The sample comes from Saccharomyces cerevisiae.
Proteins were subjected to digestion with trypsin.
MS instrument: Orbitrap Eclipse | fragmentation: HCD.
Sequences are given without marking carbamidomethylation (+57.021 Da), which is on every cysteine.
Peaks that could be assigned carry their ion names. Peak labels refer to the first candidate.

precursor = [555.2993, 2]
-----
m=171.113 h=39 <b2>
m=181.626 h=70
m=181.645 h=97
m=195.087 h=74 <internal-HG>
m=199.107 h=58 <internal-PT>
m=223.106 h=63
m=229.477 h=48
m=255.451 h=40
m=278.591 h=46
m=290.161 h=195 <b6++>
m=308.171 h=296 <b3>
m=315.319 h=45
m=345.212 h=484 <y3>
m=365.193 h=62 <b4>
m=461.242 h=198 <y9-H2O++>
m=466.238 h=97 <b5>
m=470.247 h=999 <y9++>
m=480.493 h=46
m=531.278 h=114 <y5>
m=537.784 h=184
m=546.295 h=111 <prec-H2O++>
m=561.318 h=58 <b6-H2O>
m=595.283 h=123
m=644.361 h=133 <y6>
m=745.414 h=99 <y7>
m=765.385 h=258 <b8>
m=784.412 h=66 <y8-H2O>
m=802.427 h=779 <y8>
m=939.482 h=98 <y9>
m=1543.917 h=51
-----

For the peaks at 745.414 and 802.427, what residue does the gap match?
Gap 57.013: glycine (G), residue mass 57.021.

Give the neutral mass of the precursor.
Subtract 1.00728 from the m/z and multiply the result by 2: 1108.584 Da.

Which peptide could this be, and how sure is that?
* GLHGTLGEPTK, 99%

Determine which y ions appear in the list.
y3, y5, y6, y7, y8 and y9.